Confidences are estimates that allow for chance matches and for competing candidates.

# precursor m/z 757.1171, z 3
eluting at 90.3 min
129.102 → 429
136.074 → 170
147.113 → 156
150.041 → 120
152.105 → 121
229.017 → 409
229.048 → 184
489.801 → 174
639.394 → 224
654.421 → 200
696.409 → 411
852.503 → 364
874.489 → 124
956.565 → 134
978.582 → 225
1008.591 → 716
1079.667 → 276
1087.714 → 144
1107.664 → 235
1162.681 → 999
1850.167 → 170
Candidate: RAVGVGVGVGVGVPSPLNPISPLK
Reliability: 90%
Precursor error: -1.0 ppm
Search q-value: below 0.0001
Species: Homo sapiens
Observed mass: 2268.329 Da
Annotated peaks: 129.102: y1-18; 147.113: y1; 489.801: y9^2; 639.394: b7; 654.421: y6; 696.409: b8; 852.503: b10; 978.582: y9; 1008.591: b12; 1079.667: a13; 1107.664: b13; 1162.681: y11

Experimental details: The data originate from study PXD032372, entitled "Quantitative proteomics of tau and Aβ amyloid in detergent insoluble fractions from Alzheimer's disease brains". The specimen is from Homo sapiens. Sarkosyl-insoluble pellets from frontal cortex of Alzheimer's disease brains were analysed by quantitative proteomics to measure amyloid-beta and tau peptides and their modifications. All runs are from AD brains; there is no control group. The sample: material: frontal cortex; clinical group: Alzheimer's disease. Proteolysis: trypsin. The peptide ions were fragmented by HCD; the mass spectrometer was Orbitrap Eclipse.